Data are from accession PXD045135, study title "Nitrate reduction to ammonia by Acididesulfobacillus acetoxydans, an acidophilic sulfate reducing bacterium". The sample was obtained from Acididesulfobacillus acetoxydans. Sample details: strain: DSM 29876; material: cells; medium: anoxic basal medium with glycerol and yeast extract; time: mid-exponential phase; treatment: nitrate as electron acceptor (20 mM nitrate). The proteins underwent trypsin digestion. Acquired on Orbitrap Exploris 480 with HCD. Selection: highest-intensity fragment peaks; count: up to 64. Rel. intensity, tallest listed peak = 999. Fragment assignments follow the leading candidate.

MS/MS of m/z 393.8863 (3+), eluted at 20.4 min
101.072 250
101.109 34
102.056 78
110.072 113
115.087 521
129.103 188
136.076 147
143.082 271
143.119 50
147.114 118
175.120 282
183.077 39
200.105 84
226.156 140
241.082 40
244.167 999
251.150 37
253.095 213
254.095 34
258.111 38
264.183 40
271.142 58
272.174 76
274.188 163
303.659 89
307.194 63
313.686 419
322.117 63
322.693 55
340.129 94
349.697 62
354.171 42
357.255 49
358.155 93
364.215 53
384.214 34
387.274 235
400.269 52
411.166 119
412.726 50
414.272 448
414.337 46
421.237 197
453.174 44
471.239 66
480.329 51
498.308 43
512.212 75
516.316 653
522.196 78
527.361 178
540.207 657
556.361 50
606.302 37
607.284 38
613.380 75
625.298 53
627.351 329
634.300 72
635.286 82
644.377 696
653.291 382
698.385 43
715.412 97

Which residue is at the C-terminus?
Lysine (K)

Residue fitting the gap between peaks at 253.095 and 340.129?
The spacing of 87.034 matches serine (S), whose residue mass is 87.032.

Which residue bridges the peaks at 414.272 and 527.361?
The difference is 113.089, which corresponds to leucine or isoleucine (L/I), residue mass 113.084.

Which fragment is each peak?
* 147.114 = y1 +K
* 244.167 = y2 +P
* 357.255 = y3 +I
* 414.272 = y4 +G
* 527.361 = y5 +L
* 264.183 = y5^2
* 253.095 = b2 +DH
* 340.129 = b3 +S
* 411.166 = b4 +A
* 540.207 = b5 +E
* 653.291 = b6 +L
* 129.103 = y1-H2O
* 226.156 = y2-H2O
* 322.117 = b3-H2O
* 522.196 = b5-H2O
* 635.286 = b6-H2O
* 512.212 = a5
* 625.298 = a6
* 101.109 = imm(K)
* 102.056 = imm(E)
* 110.072 = imm(H)

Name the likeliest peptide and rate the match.
DHSAELLGIPK
Chance of being right: 99%
Likely interfering peptide: GYHLYVGGNGGVKPR [z=4] - y1 175.120, y2 272.174, b3 358.155, y3 400.269, b4 471.239, y5 556.361, y6 613.380, b5 634.300